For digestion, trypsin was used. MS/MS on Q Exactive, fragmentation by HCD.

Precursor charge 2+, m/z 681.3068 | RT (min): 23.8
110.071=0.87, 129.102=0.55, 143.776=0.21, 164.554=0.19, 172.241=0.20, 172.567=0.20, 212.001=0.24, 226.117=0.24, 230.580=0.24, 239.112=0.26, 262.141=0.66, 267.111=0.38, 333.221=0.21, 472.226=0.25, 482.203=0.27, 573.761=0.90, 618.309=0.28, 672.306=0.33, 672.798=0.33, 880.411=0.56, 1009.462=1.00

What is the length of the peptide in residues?
A total of 11 residues.

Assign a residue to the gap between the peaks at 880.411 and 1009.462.
Between the peaks lies a gap of 129.051, matching glutamate (E), for which the residue mass is 129.043.

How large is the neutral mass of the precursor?
From (m/z − 1.00728) × 2 we get 1360.599 Da.

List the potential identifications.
{"NTHEFDNNKDK": 0.99}

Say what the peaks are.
{"immonium H": 110.071, "y1-H2O": 129.102, "int. TH": 239.112, "y2": 262.141, "int. HE": 267.111, "b4": 482.203, "y9^2+": 573.761, "y5": 618.309, "precursor-H2O^2+": 672.306, "precursor-NH3^2+": 672.798, "y7": 880.411, "y8": 1009.462}

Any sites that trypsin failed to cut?
1; cleavage was missed after K9.

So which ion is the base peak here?
m/z 1009.462: y8, the last 8 residues (EFDNNKDK), charge 1+.